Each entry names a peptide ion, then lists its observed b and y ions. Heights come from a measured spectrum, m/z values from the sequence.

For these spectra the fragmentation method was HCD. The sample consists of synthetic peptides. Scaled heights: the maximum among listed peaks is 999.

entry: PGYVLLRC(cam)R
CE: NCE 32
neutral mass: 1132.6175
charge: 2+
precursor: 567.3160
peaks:
155.08 691 = b2
175.12 492 = y1
302.67 34 = y4^2+
318.14 999 = b3
335.15 254 = y2
359.21 81 = y5^2+
408.75 114 = y6^2+
417.21 430 = b4
480.26 38 = b8^2+
490.28 299 = y7^2+
491.25 121 = y3
518.79 336 = y8^2+
530.30 258 = b5
604.33 164 = y4
643.38 97 = b6
717.42 207 = y5
816.49 98 = y6
959.51 136 = b8
979.55 53 = y7
1036.57 131 = y8

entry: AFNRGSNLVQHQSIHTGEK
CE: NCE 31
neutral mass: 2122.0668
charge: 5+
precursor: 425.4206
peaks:
147.11 999 = y1
219.11 210 = b2
276.16 118 = y2
286.15 133 = y5^2+
333.18 569 = y3
434.22 805 = y4
518.76 384 = y9^2+
571.28 537 = y5
632.33 278 = y11^2+
676.84 91 = b12^2+
684.37 195 = y6
771.40 208 = y7
789.41 236 = y14^2+
899.46 106 = y8

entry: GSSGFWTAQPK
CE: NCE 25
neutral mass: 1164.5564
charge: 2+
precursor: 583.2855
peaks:
145.06 82 = b2
147.11 30 = y1
232.09 13 = b3
244.17 535 = y2
289.11 49 = b4
365.70 41 = y6^2+
372.22 94 = y3
436.18 121 = b5
439.23 78 = y7^2+
443.26 181 = y4
467.74 11 = y8^2+
511.26 93 = y9^2+
544.31 524 = y5
554.77 11 = y10^2+
622.26 66 = b6
723.31 26 = b7
730.39 999 = y6
794.35 24 = b8
877.46 203 = y7
922.41 77 = b9
934.48 255 = y8
1021.51 123 = y9